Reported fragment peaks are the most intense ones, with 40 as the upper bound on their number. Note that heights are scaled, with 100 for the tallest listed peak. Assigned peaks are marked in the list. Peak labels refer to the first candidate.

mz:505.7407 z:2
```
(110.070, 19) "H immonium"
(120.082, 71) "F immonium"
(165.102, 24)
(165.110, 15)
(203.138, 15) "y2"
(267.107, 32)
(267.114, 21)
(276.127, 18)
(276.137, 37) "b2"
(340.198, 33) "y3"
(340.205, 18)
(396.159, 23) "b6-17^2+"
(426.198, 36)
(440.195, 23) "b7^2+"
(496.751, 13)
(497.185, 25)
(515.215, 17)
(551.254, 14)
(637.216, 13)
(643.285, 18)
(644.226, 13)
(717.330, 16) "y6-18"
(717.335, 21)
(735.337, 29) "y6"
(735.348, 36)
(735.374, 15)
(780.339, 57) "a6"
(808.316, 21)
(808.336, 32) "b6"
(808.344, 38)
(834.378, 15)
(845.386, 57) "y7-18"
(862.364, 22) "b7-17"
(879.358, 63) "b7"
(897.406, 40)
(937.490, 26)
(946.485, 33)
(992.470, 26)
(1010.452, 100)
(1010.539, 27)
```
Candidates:
* FQEHEHAL 90%
Elemental formula: C45H63N13O14 | Intensity explained: 42% | Species: Homo sapiens | Measured neutral mass: 1009.467 Da

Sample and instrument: The sample analysed here came from Homo sapiens. Recorded for this sample: strain: LCL 721.220; material: B-lymphoblast cell line; genotype: HLA-B*44:05 with tapasin; extract: MHC class I immunoaffinity purified peptides, acid eluted; fraction: 1. The samples were not digested with a protease. Source instrument: TripleTOF 5600.